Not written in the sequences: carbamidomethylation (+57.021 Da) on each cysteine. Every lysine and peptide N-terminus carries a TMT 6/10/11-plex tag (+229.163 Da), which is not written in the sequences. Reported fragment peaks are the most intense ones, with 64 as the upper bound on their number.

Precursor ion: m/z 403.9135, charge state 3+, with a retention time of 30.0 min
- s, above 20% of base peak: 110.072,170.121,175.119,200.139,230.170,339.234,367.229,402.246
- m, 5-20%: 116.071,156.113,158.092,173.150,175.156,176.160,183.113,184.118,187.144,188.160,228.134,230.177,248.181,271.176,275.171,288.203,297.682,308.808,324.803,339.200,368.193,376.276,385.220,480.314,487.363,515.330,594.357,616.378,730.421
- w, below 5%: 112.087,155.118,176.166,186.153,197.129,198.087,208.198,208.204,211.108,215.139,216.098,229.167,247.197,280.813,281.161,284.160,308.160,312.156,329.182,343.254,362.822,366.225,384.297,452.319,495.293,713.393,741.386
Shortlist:
* HLNTINIR (confidence 99%)
PTMs: only the fixed ones; Chemical formula: C50[13C]4H93N16[15N]O14; Monoisotopic mass: 1208.7192 Da; Precursor error: -0.5 ppm; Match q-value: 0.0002; Protein: WASH complex subunit 4 (WASHC4, Q2M389); Protein positions: 814-821; Species: Homo sapiens; Neutral mass: 1208.719 Da; Order taken from the database: none
Peak assignments: 175.119 (y1), 288.203 (y2), 402.246 (y3), 515.330 (y4), 616.378 (y5), 730.421 (y6), 367.229 (b1), 184.118 (b1^2+), 480.314 (b2), 594.357 (b3), 297.682 (b3^2+), 158.092 (y1-17), 271.176 (y2-17), 385.220 (y3-17), 713.393 (y6-17), 339.200 (b4-18^2+), 339.234 (a1), 452.319 (a2), 187.144 (int TI-28), 197.129 (int TI-18), 198.087 (int NT-18), 200.139 (int LN-28), 215.139 (int TI), 216.098 (int NT), 228.134 (int LN), 329.182 (int LNT), 110.072 (Imm-H), 112.087 (Imm-R-17), 230.170 (intact tag)

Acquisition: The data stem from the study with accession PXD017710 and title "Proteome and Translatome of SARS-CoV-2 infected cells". This one is from Homo sapiens. The sample: run type: fraction series; material: cells; fraction: 6. Protease for the digest: trypsin. Instrument used: Q Exactive HF. Fragmentation used: HCD.